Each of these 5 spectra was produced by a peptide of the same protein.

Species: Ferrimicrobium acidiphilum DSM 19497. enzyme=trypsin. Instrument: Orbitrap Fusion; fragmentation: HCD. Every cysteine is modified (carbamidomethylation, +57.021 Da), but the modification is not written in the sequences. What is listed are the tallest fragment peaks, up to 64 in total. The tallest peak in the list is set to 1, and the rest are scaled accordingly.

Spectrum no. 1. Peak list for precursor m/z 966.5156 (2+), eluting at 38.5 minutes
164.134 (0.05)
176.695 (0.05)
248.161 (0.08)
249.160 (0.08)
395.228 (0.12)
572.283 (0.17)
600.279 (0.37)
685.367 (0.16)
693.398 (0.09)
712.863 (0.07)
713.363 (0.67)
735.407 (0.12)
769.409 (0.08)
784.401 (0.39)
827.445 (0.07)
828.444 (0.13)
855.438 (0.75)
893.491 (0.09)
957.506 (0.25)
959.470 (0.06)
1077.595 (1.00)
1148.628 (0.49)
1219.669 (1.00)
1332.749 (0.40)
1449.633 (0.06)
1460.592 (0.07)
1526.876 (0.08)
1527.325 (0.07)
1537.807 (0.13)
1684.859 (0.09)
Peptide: YLQ(deam)GHIAAPSSLGQLFTK (prob. 95%)
Assignments:
164.134 (0.05) none
176.695 (0.05) none
248.161 (0.08) y2
249.160 (0.08) a2
395.228 (0.12) y3
572.283 (0.17) a5
600.279 (0.37) b5
685.367 (0.16) a6
693.398 (0.09) y6
712.863 (0.07) b14^2
713.363 (0.67) b6
735.407 (0.12) y14^2
769.409 (0.08) b15^2
784.401 (0.39) b7
827.445 (0.07) a8
828.444 (0.13) y16^2
855.438 (0.75) b8
893.491 (0.09) none
957.506 (0.25) precursor-H2O^2
959.470 (0.06) none
1077.595 (1.00) y10
1148.628 (0.49) y11
1219.669 (1.00) y12
1332.749 (0.40) y13
1449.633 (0.06) none
1460.592 (0.07) none
1526.876 (0.08) none
1527.325 (0.07) none
1537.807 (0.13) b15
1684.859 (0.09) b16

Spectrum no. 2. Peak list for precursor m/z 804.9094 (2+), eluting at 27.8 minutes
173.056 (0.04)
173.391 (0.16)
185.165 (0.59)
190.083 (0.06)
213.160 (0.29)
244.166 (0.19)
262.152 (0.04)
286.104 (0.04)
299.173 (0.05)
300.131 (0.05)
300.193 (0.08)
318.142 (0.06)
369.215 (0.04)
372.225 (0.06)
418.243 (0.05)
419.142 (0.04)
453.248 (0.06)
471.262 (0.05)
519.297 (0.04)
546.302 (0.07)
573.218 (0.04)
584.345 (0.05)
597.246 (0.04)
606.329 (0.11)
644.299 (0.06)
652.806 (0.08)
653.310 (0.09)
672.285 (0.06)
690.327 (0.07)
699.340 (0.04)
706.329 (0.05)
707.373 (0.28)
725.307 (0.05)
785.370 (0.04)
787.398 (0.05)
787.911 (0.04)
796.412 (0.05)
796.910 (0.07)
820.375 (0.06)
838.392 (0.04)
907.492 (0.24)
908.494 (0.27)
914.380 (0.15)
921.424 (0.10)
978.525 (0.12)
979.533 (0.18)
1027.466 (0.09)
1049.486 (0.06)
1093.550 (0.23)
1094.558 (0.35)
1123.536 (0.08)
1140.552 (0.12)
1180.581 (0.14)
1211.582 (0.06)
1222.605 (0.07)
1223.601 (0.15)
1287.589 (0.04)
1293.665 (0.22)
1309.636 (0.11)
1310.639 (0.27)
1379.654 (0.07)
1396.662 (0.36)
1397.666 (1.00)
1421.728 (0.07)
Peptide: VISSQ(deam)DATVTSFQPK (prob. 98%)
Assignments:
173.056 (0.04) none
173.391 (0.16) none
185.165 (0.59) a2
190.083 (0.06) none
213.160 (0.29) b2
244.166 (0.19) y2
262.152 (0.04) none
286.104 (0.04) none
299.173 (0.05) none
300.131 (0.05) none
300.193 (0.08) b3
318.142 (0.06) none
369.215 (0.04) b4-H2O
372.225 (0.06) y3
418.243 (0.05) none
419.142 (0.04) internal SSQ(deam)D
453.248 (0.06) none
471.262 (0.05) none
519.297 (0.04) y4
546.302 (0.07) none
573.218 (0.04) none
584.345 (0.05) none
597.246 (0.04) none
606.329 (0.11) y5
644.299 (0.06) none
652.806 (0.08) none
653.310 (0.09) none
672.285 (0.06) none
690.327 (0.07) y13-NH3^2
699.340 (0.04) none
706.329 (0.05) none
707.373 (0.28) y6
725.307 (0.05) none
785.370 (0.04) b8-H2O
787.398 (0.05) none
787.911 (0.04) none
796.412 (0.05) none
796.910 (0.07) none
820.375 (0.06) none
838.392 (0.04) none
907.492 (0.24) y8
908.494 (0.27) y8+i
914.380 (0.15) none
921.424 (0.10) none
978.525 (0.12) y9
979.533 (0.18) none
1027.466 (0.09) none
1049.486 (0.06) none
1093.550 (0.23) y10
1094.558 (0.35) none
1123.536 (0.08) none
1140.552 (0.12) none
1180.581 (0.14) none
1211.582 (0.06) none
1222.605 (0.07) y11
1223.601 (0.15) none
1287.589 (0.04) none
1293.665 (0.22) none
1309.636 (0.11) y12
1310.639 (0.27) none
1379.654 (0.07) none
1396.662 (0.36) y13
1397.666 (1.00) none
1421.728 (0.07) none

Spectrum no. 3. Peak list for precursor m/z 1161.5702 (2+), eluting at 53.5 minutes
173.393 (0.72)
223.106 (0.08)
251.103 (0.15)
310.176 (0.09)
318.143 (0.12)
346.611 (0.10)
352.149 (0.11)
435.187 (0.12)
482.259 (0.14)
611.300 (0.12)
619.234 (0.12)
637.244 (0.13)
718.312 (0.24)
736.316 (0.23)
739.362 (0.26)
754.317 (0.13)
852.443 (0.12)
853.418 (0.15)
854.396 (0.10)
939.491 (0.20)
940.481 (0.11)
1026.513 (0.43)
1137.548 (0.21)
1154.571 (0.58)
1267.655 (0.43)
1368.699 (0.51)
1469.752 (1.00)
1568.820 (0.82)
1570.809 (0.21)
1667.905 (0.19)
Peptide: SYTTDSVVTTLQSSLQQ(deam)TAYK (prob. 90%) / SYTTDSVVTTLQSSLQ(deam)QTAYK (prob. 5%)
The doubt is over which residue is modified.
Assignments under the best match:
173.393 (0.72) none
223.106 (0.08) a2
251.103 (0.15) b2
310.176 (0.09) y2
318.143 (0.12) none
346.611 (0.10) none
352.149 (0.11) b3
435.187 (0.12) b4-H2O
482.259 (0.14) y4
611.300 (0.12) y5
619.234 (0.12) none
637.244 (0.13) b6-H2O
718.312 (0.24) none
736.316 (0.23) b7-H2O
739.362 (0.26) y6
754.317 (0.13) b7
852.443 (0.12) y7
853.418 (0.15) none
854.396 (0.10) none
939.491 (0.20) y8
940.481 (0.11) none
1026.513 (0.43) y9
1137.548 (0.21) y10-NH3
1154.571 (0.58) y10
1267.655 (0.43) y11
1368.699 (0.51) y12
1469.752 (1.00) y13
1568.820 (0.82) y14
1570.809 (0.21) none
1667.905 (0.19) y15

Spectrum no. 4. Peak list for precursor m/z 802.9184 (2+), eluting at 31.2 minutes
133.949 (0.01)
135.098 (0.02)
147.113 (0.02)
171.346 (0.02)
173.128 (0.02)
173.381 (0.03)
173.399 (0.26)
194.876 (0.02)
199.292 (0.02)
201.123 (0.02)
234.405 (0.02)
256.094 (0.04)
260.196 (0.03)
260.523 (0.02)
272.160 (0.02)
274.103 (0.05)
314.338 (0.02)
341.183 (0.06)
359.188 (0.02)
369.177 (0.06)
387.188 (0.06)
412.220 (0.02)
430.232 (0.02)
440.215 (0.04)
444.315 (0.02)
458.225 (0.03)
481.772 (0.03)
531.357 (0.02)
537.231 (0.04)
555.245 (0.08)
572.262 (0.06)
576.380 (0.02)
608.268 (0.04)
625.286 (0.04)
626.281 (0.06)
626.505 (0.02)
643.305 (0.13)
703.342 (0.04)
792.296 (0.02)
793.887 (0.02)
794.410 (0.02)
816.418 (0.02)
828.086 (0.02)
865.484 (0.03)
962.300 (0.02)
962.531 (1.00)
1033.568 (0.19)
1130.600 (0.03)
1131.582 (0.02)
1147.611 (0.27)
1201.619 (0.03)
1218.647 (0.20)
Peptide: AN(deam)SLANAPGNYSAIIK (prob. 95%)
Assignments:
133.949 (0.01) none
135.098 (0.02) none
147.113 (0.02) y1
171.346 (0.02) none
173.128 (0.02) internal SL-CO
173.381 (0.03) none
173.399 (0.26) none
194.876 (0.02) none
199.292 (0.02) none
201.123 (0.02) internal SL
234.405 (0.02) none
256.094 (0.04) b3-H2O
260.196 (0.03) y2
260.523 (0.02) none
272.160 (0.02) internal SLA
274.103 (0.05) b3
314.338 (0.02) none
341.183 (0.06) none
359.188 (0.02) none
369.177 (0.06) b4-H2O
387.188 (0.06) b4
412.220 (0.02) none
430.232 (0.02) a5
440.215 (0.04) b5-H2O
444.315 (0.02) y4
458.225 (0.03) b5
481.772 (0.03) y9^2
531.357 (0.02) none
537.231 (0.04) none
555.245 (0.08) b6-NH3
572.262 (0.06) b6
576.380 (0.02) none
608.268 (0.04) none
625.286 (0.04) none
626.281 (0.06) b7-NH3
626.505 (0.02) none
643.305 (0.13) b7
703.342 (0.04) none
792.296 (0.02) none
793.887 (0.02) none
794.410 (0.02) precursor-NH3^2
816.418 (0.02) none
828.086 (0.02) none
865.484 (0.03) y8
962.300 (0.02) none
962.531 (1.00) y9
1033.568 (0.19) y10
1130.600 (0.03) none
1131.582 (0.02) none
1147.611 (0.27) y11
1201.619 (0.03) y12-NH3
1218.647 (0.20) y12

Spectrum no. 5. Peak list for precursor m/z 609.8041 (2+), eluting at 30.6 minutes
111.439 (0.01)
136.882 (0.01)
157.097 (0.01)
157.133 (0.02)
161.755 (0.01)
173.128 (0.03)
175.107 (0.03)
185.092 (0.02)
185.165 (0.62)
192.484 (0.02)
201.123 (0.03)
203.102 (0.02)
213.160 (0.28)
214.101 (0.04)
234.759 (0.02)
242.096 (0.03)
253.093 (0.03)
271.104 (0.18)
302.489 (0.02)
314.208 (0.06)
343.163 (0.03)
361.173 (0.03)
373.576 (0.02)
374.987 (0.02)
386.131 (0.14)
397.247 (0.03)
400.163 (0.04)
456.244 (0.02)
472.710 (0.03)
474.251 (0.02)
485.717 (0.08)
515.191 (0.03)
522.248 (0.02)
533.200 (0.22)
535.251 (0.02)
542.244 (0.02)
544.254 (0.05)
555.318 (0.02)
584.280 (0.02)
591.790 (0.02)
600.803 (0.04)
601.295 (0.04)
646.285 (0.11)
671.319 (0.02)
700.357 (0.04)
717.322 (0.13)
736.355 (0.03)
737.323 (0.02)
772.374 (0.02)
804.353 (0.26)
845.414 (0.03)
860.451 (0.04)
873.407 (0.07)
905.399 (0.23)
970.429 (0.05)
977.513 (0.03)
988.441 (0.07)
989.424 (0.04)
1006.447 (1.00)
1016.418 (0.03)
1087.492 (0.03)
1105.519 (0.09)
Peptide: IVTTSAIFDHD (prob. 99%)
Assignments:
111.439 (0.01) none
136.882 (0.01) none
157.097 (0.01) none
157.133 (0.02) none
161.755 (0.01) none
173.128 (0.03) internal VT-CO
175.107 (0.03) internal TT-CO
185.092 (0.02) internal TT-H2O
185.165 (0.62) a2
192.484 (0.02) none
201.123 (0.03) internal VT
203.102 (0.02) internal TT
213.160 (0.28) b2
214.101 (0.04) none
234.759 (0.02) none
242.096 (0.03) none
253.093 (0.03) y2-H2O
271.104 (0.18) y2
302.489 (0.02) none
314.208 (0.06) b3
343.163 (0.03) none
361.173 (0.03) internal TTSA
373.576 (0.02) none
374.987 (0.02) none
386.131 (0.14) y3
397.247 (0.03) b4-H2O
400.163 (0.04) internal FDH
456.244 (0.02) none
472.710 (0.03) none
474.251 (0.02) none
485.717 (0.08) none
515.191 (0.03) y4-H2O
522.248 (0.02) none
533.200 (0.22) y4
535.251 (0.02) none
542.244 (0.02) none
544.254 (0.05) y10-H2O^2
555.318 (0.02) b6-H2O
584.280 (0.02) none
591.790 (0.02) none
600.803 (0.04) precursor-H2O^2
601.295 (0.04) precursor-NH3^2
646.285 (0.11) y5
671.319 (0.02) none
700.357 (0.04) none
717.322 (0.13) y6
736.355 (0.03) none
737.323 (0.02) none
772.374 (0.02) none
804.353 (0.26) y7
845.414 (0.03) none
860.451 (0.04) none
873.407 (0.07) none
905.399 (0.23) y8
970.429 (0.05) none
977.513 (0.03) none
988.441 (0.07) y9-H2O
989.424 (0.04) none
1006.447 (1.00) y9
1016.418 (0.03) none
1087.492 (0.03) none
1105.519 (0.09) y10

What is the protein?
Penicillin-binding protein A (pbpA, A0A0D8FUB7).

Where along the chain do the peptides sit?
ANSLANAPGNYSAIIK (31-46), YLQGHIAAPSSLGQLFTK (108-125), SYTTDSVVTTLQSSLQQTAYK (126-146), IVTTSAIFDHD (219-229), VISSQDATVTSFQPK (365-379).

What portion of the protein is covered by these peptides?
Covered: 81 of 490 residues = 17%.